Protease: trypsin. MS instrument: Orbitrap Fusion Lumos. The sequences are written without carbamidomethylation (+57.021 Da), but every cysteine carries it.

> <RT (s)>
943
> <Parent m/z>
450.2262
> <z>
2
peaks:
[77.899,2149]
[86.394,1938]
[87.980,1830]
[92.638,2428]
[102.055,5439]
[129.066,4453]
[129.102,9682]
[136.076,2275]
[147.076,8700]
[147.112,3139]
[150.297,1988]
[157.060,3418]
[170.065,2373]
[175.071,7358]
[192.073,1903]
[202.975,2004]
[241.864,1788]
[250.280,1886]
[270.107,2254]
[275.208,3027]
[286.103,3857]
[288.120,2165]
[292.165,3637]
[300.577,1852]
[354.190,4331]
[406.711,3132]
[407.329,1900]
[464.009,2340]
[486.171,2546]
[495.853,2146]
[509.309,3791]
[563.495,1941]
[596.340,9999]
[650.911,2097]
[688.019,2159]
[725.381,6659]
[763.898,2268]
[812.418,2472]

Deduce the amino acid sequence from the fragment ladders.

The 2+ precursor at m/z 450.2262 corresponds to a neutral mass of 898.438 Da.

y series | from C-terminus | start H2O + H+ (19.018):
y1 147.112: +128.094 = K
y2 275.208: +128.096 = K
y4 509.309: +234.101 = a gap, perhaps A + Y, or F + S, or H + P
y5 596.340: +87.031 = S
y6 725.381: +129.041 = E
y7 812.418: +87.037 = S
From the last y ion up to MH+: 87.03 = S

What the steps support is SSES[234.101]KK; they leave the rest open.

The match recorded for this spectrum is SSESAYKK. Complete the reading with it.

234.101: AY, 234.100 by calculation
Peptide mass: 898.440 Da (calculated).

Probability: 99%
Ion assignments: 596.340 y(5) | 129.102 y(1)-18 | 147.076 a(2) | 175.071 b(2) | 725.381 y(6) | 102.055 imm. E | 354.190 y(6)-18^2+ | 286.103 b(3)-18 | 509.309 y(4) | 292.165 YK internal | 157.060 b(2)-18 | 147.112 y(1) | 406.711 y(7)^2+ | 275.208 y(2) | 812.418 y(7) | 136.076 imm. Y | 270.107 ESA-18 internal | 288.120 ESA internal